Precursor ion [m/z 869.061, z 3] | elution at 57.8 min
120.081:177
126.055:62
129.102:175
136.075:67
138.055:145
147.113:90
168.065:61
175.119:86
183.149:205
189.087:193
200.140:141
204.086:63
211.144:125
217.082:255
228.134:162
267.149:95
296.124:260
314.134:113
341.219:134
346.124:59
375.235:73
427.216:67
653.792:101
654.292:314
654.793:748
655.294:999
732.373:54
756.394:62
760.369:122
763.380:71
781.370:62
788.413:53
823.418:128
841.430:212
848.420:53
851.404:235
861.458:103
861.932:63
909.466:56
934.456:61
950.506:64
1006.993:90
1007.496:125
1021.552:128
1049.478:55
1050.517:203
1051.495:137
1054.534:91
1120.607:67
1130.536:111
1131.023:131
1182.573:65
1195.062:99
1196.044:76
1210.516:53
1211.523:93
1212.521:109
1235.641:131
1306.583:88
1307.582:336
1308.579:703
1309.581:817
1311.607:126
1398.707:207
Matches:
#1 SEEC[+57.0215]SGLEERYEQVKTEFEQK: 90%
Monoisotopic mass: 2604.1650 Da; Share of listed intensity explained: 17%; Bonds covered: 7 of 20; Organism: Dicentrarchus labrax
Assigned peaks: b2 at 217.08, y17²⁺ at 1050.52, a2 at 189.09, immonium F at 120.08, y1-H2O at 129.10, y16²⁺+i at 1007.50, y18²⁺ at 1130.54, y19²⁺ at 1195.06, y16²⁺ at 1006.99, y1 at 147.11, immonium Y at 136.08, y6 at 781.37, b3 at 346.12, y7 at 909.47, y13-H2O²⁺ at 848.42

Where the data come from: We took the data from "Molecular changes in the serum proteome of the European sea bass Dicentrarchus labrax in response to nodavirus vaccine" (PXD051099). Species: Dicentrarchus labrax. The sample: material: blood serum. The protease here was trypsin. Mass spectrometer used: Orbitrap Exploris 480.